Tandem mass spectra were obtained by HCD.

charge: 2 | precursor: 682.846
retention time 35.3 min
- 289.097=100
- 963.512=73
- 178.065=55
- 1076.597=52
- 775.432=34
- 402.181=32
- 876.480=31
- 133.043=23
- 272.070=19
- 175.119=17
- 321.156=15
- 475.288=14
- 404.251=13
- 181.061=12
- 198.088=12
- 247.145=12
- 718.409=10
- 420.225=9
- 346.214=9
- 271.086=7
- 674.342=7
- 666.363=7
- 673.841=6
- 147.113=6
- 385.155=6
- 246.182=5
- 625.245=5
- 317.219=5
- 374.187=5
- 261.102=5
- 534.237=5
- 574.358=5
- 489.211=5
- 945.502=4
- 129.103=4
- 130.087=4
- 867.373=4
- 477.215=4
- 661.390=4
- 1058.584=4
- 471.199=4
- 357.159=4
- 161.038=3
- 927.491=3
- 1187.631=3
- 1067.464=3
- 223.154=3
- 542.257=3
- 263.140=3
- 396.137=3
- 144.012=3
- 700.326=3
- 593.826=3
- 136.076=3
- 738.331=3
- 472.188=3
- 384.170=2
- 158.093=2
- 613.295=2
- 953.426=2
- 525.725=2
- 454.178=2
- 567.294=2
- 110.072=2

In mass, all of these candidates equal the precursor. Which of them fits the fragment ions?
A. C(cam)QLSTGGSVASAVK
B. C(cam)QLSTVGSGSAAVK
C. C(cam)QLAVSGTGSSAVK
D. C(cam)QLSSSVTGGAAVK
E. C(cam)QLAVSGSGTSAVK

Answer: A

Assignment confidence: secure, 99%
Ions assigned: 129.103 y1-H2O+ | 130.087 y1-NH3+ | 133.043 a1+ | 147.113 y1+ | 246.182 y2+ | 261.102 a2+ | 271.086 b2-H2O+ | 272.070 b2-NH3+ | 289.097 b2+ | 317.219 y3+ | 374.187 a3+ | 384.170 b3-H2O+ | 385.155 b3-NH3+ | 402.181 b3+ | 404.251 y4+ | 471.199 b4-H2O+ | 472.188 b4-NH3+ | 475.288 y5+ | 489.211 b4+ | 574.358 y6+ | 593.826 y13-H2O++ | 661.390 y7+ | 673.841 p-H2O++ | 674.342 p-H2O++ isotope | 718.409 y8+ | 775.432 y9+ | 876.480 y10+ | 945.502 y11-H2O+ | 963.512 y11+ | 1058.584 y12-H2O+ | 1076.597 y12+ | 1187.631 y13-NH3+